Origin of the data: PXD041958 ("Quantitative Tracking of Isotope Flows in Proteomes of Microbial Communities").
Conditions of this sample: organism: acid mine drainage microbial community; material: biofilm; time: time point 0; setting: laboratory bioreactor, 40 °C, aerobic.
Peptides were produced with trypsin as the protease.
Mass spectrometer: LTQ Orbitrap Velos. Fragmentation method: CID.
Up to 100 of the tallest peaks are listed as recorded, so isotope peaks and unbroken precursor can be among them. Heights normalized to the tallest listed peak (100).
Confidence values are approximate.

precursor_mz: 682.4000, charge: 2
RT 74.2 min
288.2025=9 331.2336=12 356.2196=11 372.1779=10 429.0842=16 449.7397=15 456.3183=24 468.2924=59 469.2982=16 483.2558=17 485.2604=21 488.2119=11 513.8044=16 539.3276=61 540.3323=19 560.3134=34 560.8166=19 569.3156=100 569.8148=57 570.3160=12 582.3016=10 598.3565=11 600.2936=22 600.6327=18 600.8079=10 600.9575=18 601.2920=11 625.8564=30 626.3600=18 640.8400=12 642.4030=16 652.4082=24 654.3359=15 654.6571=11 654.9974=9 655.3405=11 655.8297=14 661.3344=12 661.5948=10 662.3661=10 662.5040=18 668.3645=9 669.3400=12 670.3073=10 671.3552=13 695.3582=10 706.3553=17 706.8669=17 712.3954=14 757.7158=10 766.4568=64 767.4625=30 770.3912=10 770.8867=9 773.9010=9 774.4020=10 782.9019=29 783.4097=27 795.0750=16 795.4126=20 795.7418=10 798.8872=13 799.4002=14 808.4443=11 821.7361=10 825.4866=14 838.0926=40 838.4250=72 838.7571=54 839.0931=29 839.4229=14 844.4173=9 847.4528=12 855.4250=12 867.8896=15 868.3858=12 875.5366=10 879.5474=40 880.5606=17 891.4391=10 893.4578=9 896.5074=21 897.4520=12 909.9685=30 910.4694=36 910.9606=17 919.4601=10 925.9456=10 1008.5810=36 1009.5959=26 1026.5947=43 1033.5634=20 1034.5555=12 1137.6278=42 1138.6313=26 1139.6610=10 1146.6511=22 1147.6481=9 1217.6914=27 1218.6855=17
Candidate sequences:
1. LLEELNIAHLAK (confidence 99%)
Molecular formula: C62H106N16O18
Precursor error: -1.2 ppm
Bond coverage: 11 of 11
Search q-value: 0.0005
Measured neutral mass: 1362.785 Da
Assignments: 331.2336 y3, 356.2196 b3, 372.1779 int(LEE), 468.2924 y4, 469.2982 y4 isotope, 485.2604 b4, 539.3276 y5, 540.3323 y5 isotope, 560.3134 y10-H2O++, 560.8166 y10-H2O++ isotope, 569.3156 y10++, 569.8148 y10++ isotope, 570.3160 y10++ 2nd isotope, 625.8564 y11++, 626.3600 y11++ isotope, 652.4082 y6, 695.3582 b6-NH3, 712.3954 b6, 766.4568 y7, 767.4625 y7 isotope, 808.4443 b7-NH3, 879.5474 y8, 896.5074 b8, 1008.5810 y9, 1033.5634 b9, 1137.6278 y10, 1138.6313 y10 isotope, 1146.6511 b10, 1147.6481 b10 isotope, 1217.6914 b11, 1218.6855 b11 isotope